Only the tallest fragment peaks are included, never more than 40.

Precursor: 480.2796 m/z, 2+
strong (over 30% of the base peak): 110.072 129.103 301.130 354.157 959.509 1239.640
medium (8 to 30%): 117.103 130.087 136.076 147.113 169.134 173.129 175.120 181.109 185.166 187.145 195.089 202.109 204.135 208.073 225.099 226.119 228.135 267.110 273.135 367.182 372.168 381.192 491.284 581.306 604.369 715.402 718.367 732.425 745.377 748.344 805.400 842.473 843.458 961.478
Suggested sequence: VQQLSGSIK
P(correct): 99%
Formula: C41H74N12O14 | Calculated mass: 958.5447 Da | Precursor error: -0.1 ppm | Cleavages seen: 4 of 8 | Source protein: CsbD-like protein (SRIMR7_42490, A0ABY3ZEV5) | Residues: 35-43
Marked peaks:
| m/z | ion |
|---|---|
| 129.103 | y1-H2O |
| 147.113 | y1 |
| 732.425 | y7 |
| 130.087 | y1-NH3 |
| 715.402 | y7-NH3 |
| 228.135 | b2 |
| 491.284 | y5 |
| 604.369 | y6 |
| 843.458 | y8-NH3 |
| 842.473 | y8-H2O |

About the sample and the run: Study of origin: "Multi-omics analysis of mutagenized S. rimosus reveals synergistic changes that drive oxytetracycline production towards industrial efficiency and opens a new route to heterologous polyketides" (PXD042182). Derived from Streptomyces rimosus subsp. rimosus. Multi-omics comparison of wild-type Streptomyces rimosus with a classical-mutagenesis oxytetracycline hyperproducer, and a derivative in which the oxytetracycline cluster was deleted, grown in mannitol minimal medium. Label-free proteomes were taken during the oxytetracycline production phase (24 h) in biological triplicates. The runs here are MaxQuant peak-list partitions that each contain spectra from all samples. The sample: material: cells. Protease used: trypsin. Instrument of acquisition: Q Exactive HF. Where isotope peaks gave a fragment's charge, it was converted to its singly charged m/z.